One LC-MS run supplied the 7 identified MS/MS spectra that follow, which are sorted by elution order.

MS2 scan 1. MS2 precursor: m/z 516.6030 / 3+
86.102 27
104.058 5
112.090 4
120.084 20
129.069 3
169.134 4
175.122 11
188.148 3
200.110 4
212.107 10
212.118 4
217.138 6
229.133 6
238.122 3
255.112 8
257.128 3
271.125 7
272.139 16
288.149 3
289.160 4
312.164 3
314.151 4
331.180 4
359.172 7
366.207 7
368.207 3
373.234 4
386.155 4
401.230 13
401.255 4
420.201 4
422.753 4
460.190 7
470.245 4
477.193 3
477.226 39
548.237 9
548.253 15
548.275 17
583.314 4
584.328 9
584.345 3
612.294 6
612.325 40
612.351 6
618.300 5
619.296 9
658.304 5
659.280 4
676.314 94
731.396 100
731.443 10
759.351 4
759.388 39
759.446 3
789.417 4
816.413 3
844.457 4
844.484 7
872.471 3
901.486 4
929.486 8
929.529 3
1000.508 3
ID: LMRPNFIGAAGMNR
ID confidence: 0.99
Ion assignments:
86.102 27 ?
104.058 5 ?
112.090 4 ?
120.084 20 ?
129.069 3 ?
169.134 4 ?
175.122 11 y(1)+
188.148 3 ?
200.110 4 ?
212.107 10 ?
212.118 4 ?
217.138 6 a(2)+
229.133 6 ?
238.122 3 ?
255.112 8 ?
257.128 3 ?
271.125 7 ?
272.139 16 y(2)-NH3+
288.149 3 internal-MR
289.160 4 y(2)+
312.164 3 ?
314.151 4 ?
331.180 4 ?
359.172 7 internal-PNF
366.207 7 ?
368.207 3 internal-RPN
373.234 4 a(3)+
386.155 4 ?
401.230 13 b(3)+
401.255 4 ?
420.201 4 y(3)+
422.753 4 ?
460.190 7 y(4)-NH3+
470.245 4 ?
477.193 3 ?
477.226 39 y(4)+
548.237 9 ?
548.253 15 y(5)+
548.275 17 ?
583.314 4 ?
584.328 9 a(5)+
584.345 3 ?
612.294 6 ?
612.325 40 b(5)+
612.351 6 ?
618.300 5 ?
619.296 9 y(6)+
658.304 5 ?
659.280 4 y(7)-NH3+
676.314 94 y(7)+
731.396 100 a(6)+
731.443 10 ?
759.351 4 ?
759.388 39 b(6)+
759.446 3 ?
789.417 4 y(8)+
816.413 3 ?
844.457 4 ?
844.484 7 a(7)+
872.471 3 b(7)+
901.486 4 ?
929.486 8 b(8)+
929.529 3 ?
1000.508 3 b(9)+

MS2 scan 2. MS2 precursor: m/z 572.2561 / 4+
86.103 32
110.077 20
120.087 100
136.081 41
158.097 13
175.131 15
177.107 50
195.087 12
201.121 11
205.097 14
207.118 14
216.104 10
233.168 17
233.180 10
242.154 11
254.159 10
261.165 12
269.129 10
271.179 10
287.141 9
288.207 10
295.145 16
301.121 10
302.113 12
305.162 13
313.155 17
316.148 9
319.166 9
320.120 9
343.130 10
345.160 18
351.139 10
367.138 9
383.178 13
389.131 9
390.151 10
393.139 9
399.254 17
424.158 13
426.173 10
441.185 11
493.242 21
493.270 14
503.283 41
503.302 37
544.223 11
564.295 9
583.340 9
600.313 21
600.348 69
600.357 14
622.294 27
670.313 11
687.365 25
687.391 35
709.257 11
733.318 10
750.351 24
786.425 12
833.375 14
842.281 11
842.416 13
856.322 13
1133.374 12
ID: GFDGSFSDGHNDTYVSPSQIR
ID confidence: 0.90
Ion assignments:
86.103 32 ?
110.077 20 ?
120.087 100 ?
136.081 41 ?
158.097 13 y(1)-NH3+
175.131 15 ?
177.107 50 a(2)+
195.087 12 ?
201.121 11 ?
205.097 14 b(2)+
207.118 14 ?
216.104 10 ?
233.168 17 ?
233.180 10 ?
242.154 11 ?
254.159 10 ?
261.165 12 ?
269.129 10 ?
271.179 10 y(2)-NH3+
287.141 9 ?
288.207 10 y(2)+
295.145 16 internal-PSQ-H2O
301.121 10 ?
302.113 12 b(3)-H2O+
305.162 13 ?
313.155 17 internal-PSQ
316.148 9 ?
319.166 9 ?
320.120 9 b(3)+
343.130 10 ?
345.160 18 ?
351.139 10 ?
367.138 9 internal-HND
383.178 13 ?
389.131 9 ?
390.151 10 ?
393.139 9 ?
399.254 17 ?
424.158 13 internal-DGHN
426.173 10 ?
441.185 11 ?
493.242 21 ?
493.270 14 ?
503.283 41 ?
503.302 37 y(4)+
544.223 11 ?
564.295 9 ?
583.340 9 y(5)-NH3+
600.313 21 ?
600.348 69 y(5)+
600.357 14 ?
622.294 27 ?
670.313 11 ?
687.365 25 ?
687.391 35 y(6)+
709.257 11 ?
733.318 10 ?
750.351 24 ?
786.425 12 y(7)+
833.375 14 ?
842.281 11 ?
842.416 13 ?
856.322 13 ?
1133.374 12 ?

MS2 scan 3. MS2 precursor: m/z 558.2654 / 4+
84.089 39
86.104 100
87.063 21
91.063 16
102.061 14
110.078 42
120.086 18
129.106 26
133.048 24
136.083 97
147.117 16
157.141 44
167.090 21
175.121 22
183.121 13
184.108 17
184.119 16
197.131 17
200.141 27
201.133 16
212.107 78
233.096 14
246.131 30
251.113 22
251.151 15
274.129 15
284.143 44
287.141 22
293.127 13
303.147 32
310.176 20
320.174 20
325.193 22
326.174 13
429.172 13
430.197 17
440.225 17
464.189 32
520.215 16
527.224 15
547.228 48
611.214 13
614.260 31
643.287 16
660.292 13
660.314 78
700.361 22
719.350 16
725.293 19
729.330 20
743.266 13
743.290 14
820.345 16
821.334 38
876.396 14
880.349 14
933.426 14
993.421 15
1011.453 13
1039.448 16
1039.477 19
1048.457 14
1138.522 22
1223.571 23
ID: VYRPWGSYEVLHESGC[+57.0215]YK
ID confidence: 0.90
Ion assignments:
84.089 39 ?
86.104 100 ?
87.063 21 ?
91.063 16 ?
102.061 14 ?
110.078 42 ?
120.086 18 ?
129.106 26 ?
133.048 24 ?
136.083 97 ?
147.117 16 y(1)+
157.141 44 ?
167.090 21 ?
175.121 22 ?
183.121 13 ?
184.108 17 ?
184.119 16 ?
197.131 17 ?
200.141 27 ?
201.133 16 ?
212.107 78 ?
233.096 14 ?
246.131 30 ?
251.113 22 ?
251.151 15 ?
274.129 15 ?
284.143 44 ?
287.141 22 ?
293.127 13 ?
303.147 32 ?
310.176 20 y(2)+
320.174 20 ?
325.193 22 ?
326.174 13 ?
429.172 13 ?
430.197 17 ?
440.225 17 ?
464.189 32 ?
520.215 16 ?
527.224 15 y(4)+
547.228 48 ?
611.214 13 ?
614.260 31 y(5)+
643.287 16 ?
660.292 13 ?
660.314 78 ?
700.361 22 ?
719.350 16 ?
725.293 19 y(6)-H2O+
729.330 20 ?
743.266 13 ?
743.290 14 y(6)+
820.345 16 ?
821.334 38 ?
876.396 14 ?
880.349 14 y(7)+
933.426 14 ?
993.421 15 y(8)+
1011.453 13 ?
1039.448 16 ?
1039.477 19 ?
1048.457 14 ?
1138.522 22 b(9)+
1223.571 23 ?

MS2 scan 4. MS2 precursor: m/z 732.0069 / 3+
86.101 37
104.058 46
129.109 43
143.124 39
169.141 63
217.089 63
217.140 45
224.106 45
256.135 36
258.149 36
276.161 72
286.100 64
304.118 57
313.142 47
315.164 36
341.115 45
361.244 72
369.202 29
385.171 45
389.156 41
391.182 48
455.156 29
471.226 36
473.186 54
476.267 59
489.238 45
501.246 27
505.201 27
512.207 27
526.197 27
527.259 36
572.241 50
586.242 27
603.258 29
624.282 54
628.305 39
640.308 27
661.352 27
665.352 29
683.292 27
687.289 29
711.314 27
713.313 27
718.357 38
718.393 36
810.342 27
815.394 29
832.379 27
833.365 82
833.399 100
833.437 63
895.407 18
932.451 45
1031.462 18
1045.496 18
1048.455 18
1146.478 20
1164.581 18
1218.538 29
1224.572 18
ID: TDSTSNGPSALTMVNGGQDLTK
ID confidence: 0.90
Ion assignments:
86.101 37 ?
104.058 46 ?
129.109 43 ?
143.124 39 ?
169.141 63 ?
217.089 63 b(2)+
217.140 45 ?
224.106 45 ?
256.135 36 ?
258.149 36 ?
276.161 72 ?
286.100 64 b(3)-H2O+
304.118 57 b(3)+
313.142 47 ?
315.164 36 ?
341.115 45 ?
361.244 72 y(3)+
369.202 29 ?
385.171 45 ?
389.156 41 ?
391.182 48 ?
455.156 29 ?
471.226 36 ?
473.186 54 ?
476.267 59 y(4)+
489.238 45 ?
501.246 27 ?
505.201 27 ?
512.207 27 ?
526.197 27 ?
527.259 36 ?
572.241 50 ?
586.242 27 ?
603.258 29 ?
624.282 54 ?
628.305 39 ?
640.308 27 ?
661.352 27 y(6)+
665.352 29 y(13)-H2O++
683.292 27 ?
687.289 29 ?
711.314 27 ?
713.313 27 ?
718.357 38 y(7)+
718.393 36 ?
810.342 27 ?
815.394 29 y(8)-NH3+
832.379 27 ?
833.365 82 ?
833.399 100 ?
833.437 63 ?
895.407 18 y(18)++
932.451 45 ?
1031.462 18 b(11)+
1045.496 18 y(10)-NH3+
1048.455 18 ?
1146.478 20 ?
1164.581 18 ?
1218.538 29 ?
1224.572 18 ?

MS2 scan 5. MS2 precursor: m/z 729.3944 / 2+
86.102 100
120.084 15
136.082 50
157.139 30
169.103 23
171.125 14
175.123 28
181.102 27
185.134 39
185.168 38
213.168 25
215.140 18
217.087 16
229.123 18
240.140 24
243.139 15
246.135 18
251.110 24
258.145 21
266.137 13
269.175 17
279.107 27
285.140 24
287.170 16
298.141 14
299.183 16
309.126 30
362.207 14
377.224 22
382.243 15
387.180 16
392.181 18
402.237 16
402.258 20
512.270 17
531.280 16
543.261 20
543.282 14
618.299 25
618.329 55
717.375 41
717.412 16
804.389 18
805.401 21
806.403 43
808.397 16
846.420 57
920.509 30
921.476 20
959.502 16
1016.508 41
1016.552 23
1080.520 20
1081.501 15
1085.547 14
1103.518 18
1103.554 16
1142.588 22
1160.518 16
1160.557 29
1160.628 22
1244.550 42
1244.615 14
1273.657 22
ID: IALGSGLEVSEINR
ID confidence: 0.99
Ion assignments:
86.102 100 ?
120.084 15 ?
136.082 50 ?
157.139 30 ?
169.103 23 ?
171.125 14 ?
175.123 28 y(1)+
181.102 27 ?
185.134 39 b(2)+
185.168 38 ?
213.168 25 ?
215.140 18 ?
217.087 16 ?
229.123 18 ?
240.140 24 ?
243.139 15 ?
246.135 18 ?
251.110 24 ?
258.145 21 internal-LGS
266.137 13 ?
269.175 17 ?
279.107 27 ?
285.140 24 ?
287.170 16 ?
298.141 14 ?
299.183 16 ?
309.126 30 ?
362.207 14 ?
377.224 22 ?
382.243 15 ?
387.180 16 internal-SGLE
392.181 18 ?
402.237 16 y(3)+
402.258 20 ?
512.270 17 ?
531.280 16 y(4)+
543.261 20 ?
543.282 14 y(10)-H2O++
618.299 25 ?
618.329 55 y(5)+
717.375 41 y(6)+
717.412 16 ?
804.389 18 ?
805.401 21 ?
806.403 43 ?
808.397 16 ?
846.420 57 y(7)+
920.509 30 ?
921.476 20 ?
959.502 16 y(8)+
1016.508 41 ?
1016.552 23 y(9)+
1080.520 20 ?
1081.501 15 ?
1085.547 14 y(10)-H2O+
1103.518 18 ?
1103.554 16 y(10)+
1142.588 22 y(11)-H2O+
1160.518 16 ?
1160.557 29 y(11)+
1160.628 22 ?
1244.550 42 ?
1244.615 14 ?
1273.657 22 y(12)+

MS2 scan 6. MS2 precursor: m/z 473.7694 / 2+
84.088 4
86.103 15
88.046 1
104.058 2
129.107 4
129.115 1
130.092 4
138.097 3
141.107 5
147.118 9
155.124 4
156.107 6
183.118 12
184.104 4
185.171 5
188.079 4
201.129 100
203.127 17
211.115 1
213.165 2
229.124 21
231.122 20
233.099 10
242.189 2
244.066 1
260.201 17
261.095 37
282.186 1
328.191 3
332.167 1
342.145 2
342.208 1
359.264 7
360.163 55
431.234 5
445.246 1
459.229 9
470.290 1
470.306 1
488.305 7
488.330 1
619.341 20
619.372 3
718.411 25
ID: DLVMEVIK
ID confidence: 0.99
Ion assignments:
84.088 4 ?
86.103 15 ?
88.046 1 ?
104.058 2 ?
129.107 4 ?
129.115 1 ?
130.092 4 ?
138.097 3 ?
141.107 5 ?
147.118 9 y(1)+
155.124 4 ?
156.107 6 ?
183.118 12 ?
184.104 4 ?
185.171 5 ?
188.079 4 ?
201.129 100 a(2)+
203.127 17 ?
211.115 1 b(2)-H2O+
213.165 2 internal-LV
229.124 21 b(2)+
231.122 20 ?
233.099 10 internal-ME-CO
242.189 2 y(2)-H2O+
244.066 1 ?
260.201 17 y(2)+
261.095 37 internal-ME
282.186 1 ?
328.191 3 b(3)+
332.167 1 ?
342.145 2 internal-VME-H2O
342.208 1 internal-EVI
359.264 7 y(3)+
360.163 55 internal-VME
431.234 5 a(4)+
445.246 1 ?
459.229 9 b(4)+
470.290 1 y(4)-H2O+
470.306 1 ?
488.305 7 y(4)+
488.330 1 ?
619.341 20 y(5)+
619.372 3 ?
718.411 25 y(6)+

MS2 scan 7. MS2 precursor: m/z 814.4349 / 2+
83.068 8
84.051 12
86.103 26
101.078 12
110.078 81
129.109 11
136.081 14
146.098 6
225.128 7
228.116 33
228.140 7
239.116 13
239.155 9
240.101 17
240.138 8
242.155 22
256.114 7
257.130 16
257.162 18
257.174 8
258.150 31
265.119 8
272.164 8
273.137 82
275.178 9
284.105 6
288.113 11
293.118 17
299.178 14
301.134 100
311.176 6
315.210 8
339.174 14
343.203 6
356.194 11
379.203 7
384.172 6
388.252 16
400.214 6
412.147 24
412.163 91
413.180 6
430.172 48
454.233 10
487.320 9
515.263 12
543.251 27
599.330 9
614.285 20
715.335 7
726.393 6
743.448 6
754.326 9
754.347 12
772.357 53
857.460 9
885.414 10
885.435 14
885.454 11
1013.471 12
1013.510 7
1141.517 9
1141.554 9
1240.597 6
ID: HYEIATGIQQVLQK
ID confidence: 0.99
Ion assignments:
83.068 8 ?
84.051 12 ?
86.103 26 ?
101.078 12 ?
110.078 81 ?
129.109 11 ?
136.081 14 ?
146.098 6 ?
225.128 7 ?
228.116 33 ?
228.140 7 ?
239.116 13 ?
239.155 9 ?
240.101 17 ?
240.138 8 ?
242.155 22 ?
256.114 7 ?
257.130 16 ?
257.162 18 y(2)-H2O+
257.174 8 ?
258.150 31 y(2)-NH3+
265.119 8 ?
272.164 8 ?
273.137 82 a(2)+
275.178 9 y(2)+
284.105 6 ?
288.113 11 ?
293.118 17 ?
299.178 14 ?
301.134 100 b(2)+
311.176 6 ?
315.210 8 ?
339.174 14 ?
343.203 6 ?
356.194 11 internal-QQV
379.203 7 ?
384.172 6 ?
388.252 16 y(3)+
400.214 6 internal-TGIQ
412.147 24 ?
412.163 91 b(3)-H2O+
413.180 6 ?
430.172 48 b(3)+
454.233 10 ?
487.320 9 y(4)+
515.263 12 a(4)+
543.251 27 b(4)+
599.330 9 ?
614.285 20 b(5)+
715.335 7 b(6)+
726.393 6 y(6)-NH3+
743.448 6 y(6)+
754.326 9 ?
754.347 12 b(7)-H2O+
772.357 53 b(7)+
857.460 9 ?
885.414 10 ?
885.435 14 ?
885.454 11 b(8)+
1013.471 12 ?
1013.510 7 b(9)+
1141.517 9 ?
1141.554 9 b(10)+
1240.597 6 b(11)+

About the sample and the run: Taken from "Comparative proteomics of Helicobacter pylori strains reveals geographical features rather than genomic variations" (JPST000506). Sample conditions: organism: Helicobacter pylori. enzyme=trypsin.